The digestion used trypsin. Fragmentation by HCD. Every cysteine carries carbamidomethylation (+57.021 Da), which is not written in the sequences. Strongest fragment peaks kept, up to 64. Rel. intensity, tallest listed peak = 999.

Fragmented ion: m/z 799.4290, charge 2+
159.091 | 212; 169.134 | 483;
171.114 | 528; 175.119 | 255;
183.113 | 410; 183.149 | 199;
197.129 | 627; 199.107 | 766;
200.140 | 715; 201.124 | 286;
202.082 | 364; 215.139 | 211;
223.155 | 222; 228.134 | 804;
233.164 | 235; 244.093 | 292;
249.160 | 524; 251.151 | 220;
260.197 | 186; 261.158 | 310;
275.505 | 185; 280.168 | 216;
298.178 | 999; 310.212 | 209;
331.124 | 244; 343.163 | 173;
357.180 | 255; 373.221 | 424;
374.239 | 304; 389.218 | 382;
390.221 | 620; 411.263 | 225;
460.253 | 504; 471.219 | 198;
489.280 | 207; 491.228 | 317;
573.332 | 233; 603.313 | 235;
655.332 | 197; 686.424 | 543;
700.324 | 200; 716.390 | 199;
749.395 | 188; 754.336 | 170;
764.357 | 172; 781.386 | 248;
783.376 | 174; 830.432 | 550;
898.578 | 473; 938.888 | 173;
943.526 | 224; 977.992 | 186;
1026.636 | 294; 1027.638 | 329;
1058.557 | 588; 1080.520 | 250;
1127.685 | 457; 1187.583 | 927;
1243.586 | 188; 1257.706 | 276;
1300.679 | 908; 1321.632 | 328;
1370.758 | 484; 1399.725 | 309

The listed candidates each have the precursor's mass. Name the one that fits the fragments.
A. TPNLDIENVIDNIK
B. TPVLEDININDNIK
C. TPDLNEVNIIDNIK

B, namely TPVLEDININDNIK.

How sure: high
What each peak is: 171.114 a2 | 199.107 b2 | 260.197 y2 | 280.168 b3-H2O | 298.178 b3 | 310.212 int(PVL) | 343.163 int(DIN) | 374.239 y3 | 411.263 b4 | 603.313 y5 | 655.332 b6 | 716.390 y6 | 830.432 y7 | 943.526 y8 | 1058.557 y9 | 1187.583 y10 | 1300.679 y11 | 1321.632 b12-NH3 | 1399.725 y12
Apparently also in the isolation window: NLNETQVIILSPTR (2+), giving 175.119 y1 | 228.134 b2 | 373.221 y3 | 460.253 y4 | 471.219 b4 | 573.332 y5 | 686.424 y6 | 700.324 b6 | 898.578 y8 | 1026.636 y9 | 1127.685 y10 | 1370.758 y12